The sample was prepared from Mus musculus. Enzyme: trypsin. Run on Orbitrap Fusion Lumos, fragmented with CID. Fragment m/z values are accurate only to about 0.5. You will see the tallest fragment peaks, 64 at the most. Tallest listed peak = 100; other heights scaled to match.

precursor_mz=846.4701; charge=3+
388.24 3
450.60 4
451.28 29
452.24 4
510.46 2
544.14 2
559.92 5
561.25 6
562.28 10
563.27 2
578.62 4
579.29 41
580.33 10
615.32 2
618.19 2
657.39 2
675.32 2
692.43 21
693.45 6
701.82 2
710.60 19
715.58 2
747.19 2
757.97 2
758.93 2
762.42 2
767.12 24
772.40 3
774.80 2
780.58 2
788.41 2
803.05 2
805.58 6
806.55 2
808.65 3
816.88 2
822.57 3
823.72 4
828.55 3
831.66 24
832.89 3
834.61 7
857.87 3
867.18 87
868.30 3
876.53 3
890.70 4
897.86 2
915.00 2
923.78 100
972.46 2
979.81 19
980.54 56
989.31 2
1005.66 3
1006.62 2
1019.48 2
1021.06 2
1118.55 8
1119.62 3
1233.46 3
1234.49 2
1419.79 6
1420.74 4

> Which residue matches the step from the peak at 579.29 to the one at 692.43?
Taking the difference yields 113.14, in agreement with leucine or isoleucine (L/I), residue mass 113.08.

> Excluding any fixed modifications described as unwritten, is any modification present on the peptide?
Yes. Modification list: a TMTpro tag on the N-terminus and a TMTpro tag on K17.

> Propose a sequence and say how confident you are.
[+304.2071]-TENLQEVDGEIEALLQK[+304.2071] - 99%

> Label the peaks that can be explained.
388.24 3 ?
450.60 4 ?
451.28 29 y1
452.24 4 y1 iso1
510.46 2 ?
544.14 2 ?
559.92 5 ?
561.25 6 y2-18
562.28 10 y2-17
563.27 2 y2-17 iso1
578.62 4 ?
579.29 41 y2
580.33 10 y2 iso1
615.32 2 ?
618.19 2 ?
657.39 2 ?
675.32 2 ?
692.43 21 y3
693.45 6 y3 iso1
701.82 2 ?
710.60 19 y10^2 or b10^2
715.58 2 ?
747.19 2 ?
757.97 2 b11-18^2
758.93 2 ?
762.42 2 b4
767.12 24 b11^2
772.40 3 ?
774.80 2 ?
780.58 2 ?
788.41 2 ?
803.05 2 ?
805.58 6 y4
806.55 2 y4 iso1
808.65 3 ?
816.88 2 ?
822.57 3 ?
823.72 4 ?
828.55 3 ?
831.66 24 b12^2
832.89 3 ?
834.61 7 ?
857.87 3 ?
867.18 87 b13^2
868.30 3 ?
876.53 3 y5
890.70 4 ?
897.86 2 ?
915.00 2 ?
923.78 100 b14^2
972.46 2 ?
979.81 19 b15^2
980.54 56 ?
989.31 2 ?
1005.66 3 y6
1006.62 2 y6 iso1
1019.48 2 b6
1021.06 2 ?
1118.55 8 ?
1119.62 3 ?
1233.46 3 b8
1234.49 2 b8 iso1
1419.79 6 ?
1420.74 4 ?